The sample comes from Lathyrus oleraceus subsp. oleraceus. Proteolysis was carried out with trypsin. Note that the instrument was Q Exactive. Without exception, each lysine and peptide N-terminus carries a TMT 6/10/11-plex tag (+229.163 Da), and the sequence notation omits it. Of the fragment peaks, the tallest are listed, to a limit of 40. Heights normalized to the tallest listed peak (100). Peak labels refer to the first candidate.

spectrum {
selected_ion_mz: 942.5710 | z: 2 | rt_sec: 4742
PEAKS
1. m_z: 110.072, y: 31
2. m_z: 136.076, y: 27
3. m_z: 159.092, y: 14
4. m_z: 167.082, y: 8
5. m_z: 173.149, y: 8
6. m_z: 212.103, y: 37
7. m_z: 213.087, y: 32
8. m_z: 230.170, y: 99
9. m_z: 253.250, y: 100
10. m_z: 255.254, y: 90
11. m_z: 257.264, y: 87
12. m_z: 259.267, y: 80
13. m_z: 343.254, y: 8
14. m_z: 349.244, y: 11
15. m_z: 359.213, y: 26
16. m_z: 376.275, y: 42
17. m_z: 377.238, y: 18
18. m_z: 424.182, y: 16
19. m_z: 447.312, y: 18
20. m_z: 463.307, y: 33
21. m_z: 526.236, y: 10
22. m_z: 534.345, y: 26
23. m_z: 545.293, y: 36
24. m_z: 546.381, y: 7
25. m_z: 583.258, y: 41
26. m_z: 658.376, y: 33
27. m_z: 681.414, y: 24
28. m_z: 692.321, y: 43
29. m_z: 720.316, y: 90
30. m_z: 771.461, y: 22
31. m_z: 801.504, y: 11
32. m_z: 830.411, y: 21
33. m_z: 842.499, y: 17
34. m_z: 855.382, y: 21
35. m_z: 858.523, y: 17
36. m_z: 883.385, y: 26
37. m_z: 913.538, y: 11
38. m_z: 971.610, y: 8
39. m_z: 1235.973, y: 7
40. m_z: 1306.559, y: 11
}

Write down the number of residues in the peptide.
Residues: 14.

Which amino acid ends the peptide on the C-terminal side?
The residue is lysine (K).

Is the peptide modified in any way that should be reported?
No, nothing to report.

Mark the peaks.
159.092 is imm(W) | 230.170 is whole tag | 359.213 is b1 | 376.275 is y1 | 447.312 is y2 | 545.293 is b2 | 546.381 is y3 | 658.376 is b3 | 771.461 is b4 | 801.504 is y6 | 842.499 is b5 | 858.523 is y7 | 913.538 is b6 | 971.610 is y8

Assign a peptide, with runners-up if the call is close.
EWIIAALGPSAVAK, 0.99

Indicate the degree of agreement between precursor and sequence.
The calculated m/z equals 942.5716; accordingly, the error equals -0.6 ppm.

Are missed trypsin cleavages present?
Missed cleavages: none.

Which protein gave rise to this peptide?
Glucose-6-phosphate isomerase (KIW84_011990, A0A9D5BGD5, Pisum sativum), residues 229 to 242.